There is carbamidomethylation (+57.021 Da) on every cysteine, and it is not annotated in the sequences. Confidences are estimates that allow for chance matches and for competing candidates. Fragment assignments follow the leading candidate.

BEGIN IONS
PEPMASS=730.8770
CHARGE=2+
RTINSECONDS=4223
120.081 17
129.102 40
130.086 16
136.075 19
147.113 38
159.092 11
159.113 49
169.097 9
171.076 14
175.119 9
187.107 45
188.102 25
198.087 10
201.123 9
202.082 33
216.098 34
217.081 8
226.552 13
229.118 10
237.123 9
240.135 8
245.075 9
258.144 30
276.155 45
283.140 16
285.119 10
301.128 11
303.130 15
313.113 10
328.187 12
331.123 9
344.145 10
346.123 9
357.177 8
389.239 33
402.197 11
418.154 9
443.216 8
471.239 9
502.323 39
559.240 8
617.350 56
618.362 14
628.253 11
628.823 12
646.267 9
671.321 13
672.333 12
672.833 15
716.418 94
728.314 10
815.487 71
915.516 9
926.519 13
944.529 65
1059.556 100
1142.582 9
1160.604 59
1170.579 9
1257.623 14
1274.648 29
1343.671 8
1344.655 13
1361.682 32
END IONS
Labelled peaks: 129.102 y1-H2O, 130.086 y1-NH3, 147.113 y1, 159.113 a2, 169.097 b2-H2O, 187.107 b2, 188.102 internal-NT-CO, 198.087 internal-NT-H2O, 201.123 internal-EV-CO, 202.082 internal-SN, 216.098 internal-NT, 217.081 internal-TD, 229.118 internal-EV, 245.075 internal-DE, 258.144 y2-H2O, 276.155 y2, 283.140 b3-H2O, 285.119 internal-SNT-H2O, 303.130 internal-SNT, 313.113 internal-NTD-H2O, 328.187 internal-EVV, 331.123 internal-NTD, 344.145 internal-DEV, 346.123 internal-TDE, 389.239 y3, 402.197 b4, 418.154 internal-SNTD, 443.216 internal-DEVV, 502.323 y4, 617.350 y5, 628.253 b6-H2O, 628.823 y11-H2O++, 646.267 b6, 672.333 y12-H2O++, 672.833 y12-NH3++, 716.418 y6, 728.314 b7-NH3, 815.487 y7, 926.519 y8-H2O, 944.529 y8, 1059.556 y9, 1160.604 y10, 1257.623 y11-NH3, 1274.648 y11, 1343.671 y12-H2O, 1344.655 y12-NH3, 1361.682 y12
First choice: VSNTDEVVDLIEK - confident
PTMs: none
Calculated monoisotopic mass: 1459.7406 Da
Explained intensity: 87%
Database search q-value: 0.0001
Taxon: Fervidobacterium pennivorans
Precursor neutral mass: 1459.739 Da

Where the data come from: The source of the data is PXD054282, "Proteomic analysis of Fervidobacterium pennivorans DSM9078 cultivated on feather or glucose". The biological source of the sample is Fervidobacterium pennivorans DSM 9078. Conditions of this sample: strain: DSM 9078; genome: CP003260. Proteolytic enzyme: trypsin. The spectra were recorded on Orbitrap Exploris 480.